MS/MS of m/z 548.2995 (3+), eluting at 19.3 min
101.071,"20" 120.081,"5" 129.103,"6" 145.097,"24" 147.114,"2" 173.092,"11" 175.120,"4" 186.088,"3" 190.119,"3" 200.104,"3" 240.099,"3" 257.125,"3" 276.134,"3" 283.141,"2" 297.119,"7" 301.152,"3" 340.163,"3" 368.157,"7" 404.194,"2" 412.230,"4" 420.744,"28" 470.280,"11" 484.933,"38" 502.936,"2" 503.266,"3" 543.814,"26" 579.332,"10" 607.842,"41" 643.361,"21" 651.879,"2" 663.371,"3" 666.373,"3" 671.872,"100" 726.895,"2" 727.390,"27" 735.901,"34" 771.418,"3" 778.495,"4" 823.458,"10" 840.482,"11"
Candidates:
1. TAQGAGAFVPQAVGGRR (0.99)
Formula: C70H115N25O21; Calculated mass: 1641.8699 Da; Precursor error: +4.1 ppm; Bond coverage: 10 of 16; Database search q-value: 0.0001; Residues whose order the peaks leave open: P10-R16
Assignments: 175.120 (y1) | 840.482 (y8) | 420.744 (y8++) | 470.280 (y9++) | 543.814 (y10++) | 579.332 (y11++) | 607.842 (y12++) | 643.361 (y13++) | 671.872 (y14++) | 735.901 (y15++) | 771.418 (y16++) | 173.092 (b2) | 301.152 (b3) | 823.458 (y8-NH3) | 412.230 (y8-NH3++) | 727.390 (y15-NH3++) | 283.141 (b3-H2O) | 340.163 (b4-H2O) | 145.097 (a2) | 186.088 (internal QG) | 200.104 (internal AQ) | 257.125 (internal AQG) | 276.134 (internal GAF) | 101.071 (immonium Q) | 120.081 (immonium F)

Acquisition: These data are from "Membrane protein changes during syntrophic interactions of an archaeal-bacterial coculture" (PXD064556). The study's record names Nitratidesulfovibrio vulgaris str. Hildenborough and Methanococcus maripaludis S2. Sample details: treatment: monoculture; material: whole cells; medium: CCMA medium, anaerobic, 37 °C; time: stationary phase. For digestion, trypsin was used. Instrument: Orbitrap Exploris 480 (fragmentation by HCD).